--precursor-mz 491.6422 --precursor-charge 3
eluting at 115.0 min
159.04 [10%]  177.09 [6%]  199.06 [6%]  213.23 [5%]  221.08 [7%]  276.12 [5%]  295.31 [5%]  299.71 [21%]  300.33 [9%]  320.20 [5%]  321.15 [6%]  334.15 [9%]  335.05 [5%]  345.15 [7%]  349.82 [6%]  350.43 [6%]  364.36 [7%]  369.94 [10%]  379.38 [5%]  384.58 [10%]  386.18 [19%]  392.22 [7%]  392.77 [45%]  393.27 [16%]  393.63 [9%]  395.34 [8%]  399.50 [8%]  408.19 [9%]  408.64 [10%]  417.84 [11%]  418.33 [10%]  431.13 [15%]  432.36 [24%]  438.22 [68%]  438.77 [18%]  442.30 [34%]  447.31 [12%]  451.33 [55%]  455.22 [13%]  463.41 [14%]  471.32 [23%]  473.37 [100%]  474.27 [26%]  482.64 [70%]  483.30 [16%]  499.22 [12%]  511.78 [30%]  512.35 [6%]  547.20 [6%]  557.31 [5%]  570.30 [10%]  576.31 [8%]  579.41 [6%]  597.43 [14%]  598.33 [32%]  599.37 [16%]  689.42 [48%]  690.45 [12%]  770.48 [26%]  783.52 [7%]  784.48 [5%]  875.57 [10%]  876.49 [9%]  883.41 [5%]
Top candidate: (+304.21)-ASLIWFK(+304.21)
Chance of being right: 0.99
Runners-up: none
Modifications: a TMTpro tag on the N-terminus and a TMTpro tag on K7; Molecular formula: C60[13C]14H115N11[15N]4O15; Monoisotopic mass: 1471.9048 Da; Error: -0.0 ppm; Bond coverage: 5 of 6; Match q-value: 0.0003; Observed mass: 1471.905 Da
Fragment annotation:
mz,ion
159.04,W immonium
299.71,y2++
345.15,b4++
392.77,y3++
438.22,b5++
451.33,y1
463.41,b2
511.78,b6++
576.31,b3
598.33,y2
599.37,y2 M+1
689.42,b4
690.45,b4 M+1
875.57,b5

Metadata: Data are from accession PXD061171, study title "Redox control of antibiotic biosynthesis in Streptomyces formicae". This sample is of Streptomyces formicae origin. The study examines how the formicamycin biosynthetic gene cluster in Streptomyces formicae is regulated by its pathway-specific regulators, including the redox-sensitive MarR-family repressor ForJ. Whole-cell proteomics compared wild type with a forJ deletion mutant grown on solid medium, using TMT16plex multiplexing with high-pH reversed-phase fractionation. The proteins underwent trypsin digestion. Fragmentation by CID; spectra measured on Orbitrap Eclipse. Fragment tolerance: 0.5 m/z.